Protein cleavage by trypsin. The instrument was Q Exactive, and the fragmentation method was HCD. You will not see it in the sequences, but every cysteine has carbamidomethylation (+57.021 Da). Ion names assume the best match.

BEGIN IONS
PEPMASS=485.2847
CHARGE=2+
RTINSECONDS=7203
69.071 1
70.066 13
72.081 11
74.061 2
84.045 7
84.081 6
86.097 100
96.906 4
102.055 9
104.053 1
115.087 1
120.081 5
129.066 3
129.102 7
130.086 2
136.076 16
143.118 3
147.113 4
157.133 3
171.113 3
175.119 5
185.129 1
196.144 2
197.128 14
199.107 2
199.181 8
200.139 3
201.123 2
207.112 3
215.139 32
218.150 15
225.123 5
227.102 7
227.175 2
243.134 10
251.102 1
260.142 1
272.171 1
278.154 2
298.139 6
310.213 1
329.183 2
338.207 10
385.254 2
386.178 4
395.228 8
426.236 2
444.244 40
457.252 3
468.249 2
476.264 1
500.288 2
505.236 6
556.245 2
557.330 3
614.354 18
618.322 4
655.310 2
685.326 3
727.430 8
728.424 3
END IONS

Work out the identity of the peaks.
- 147.113: y1 +K
- 218.150: y2 +A
- 444.244: y4 +PE
- 557.330: y5 +L
- 614.354: y6 +G
- 727.430: y7 +L
- 243.134: b2 +EL
- 129.102: y1-H2O
- 130.086: y1-NH3
- 200.139: y2-H2O
- 201.123: y2-NH3
- 329.183: y3-H2O
- 426.236: y4-H2O
- 225.123: b2-H2O
- 338.207: b3-H2O
- 395.228: b4-H2O
- 102.055: a1
- 215.139: a2
- 143.118: internal LG-CO
- 171.113: internal LG
- 199.107: internal PE-CO
- 199.181: internal LL-CO
- 227.102: internal PE
- 227.175: internal LL
- 298.139: internal PEA
- 70.066: imm(P)
- 84.045: imm(E-H2O)
- 84.081: imm(K-NH3)
- 86.097: imm(L/I)

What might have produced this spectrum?
ELLGLPEAK
Probability correct: 99%
Further peaks fit a co-eluting peptide: RDNVEALVDYMK (3+, m/z 484.91): y2 278.154, b3 386.178, y4 556.245, y5 655.310, b6 685.326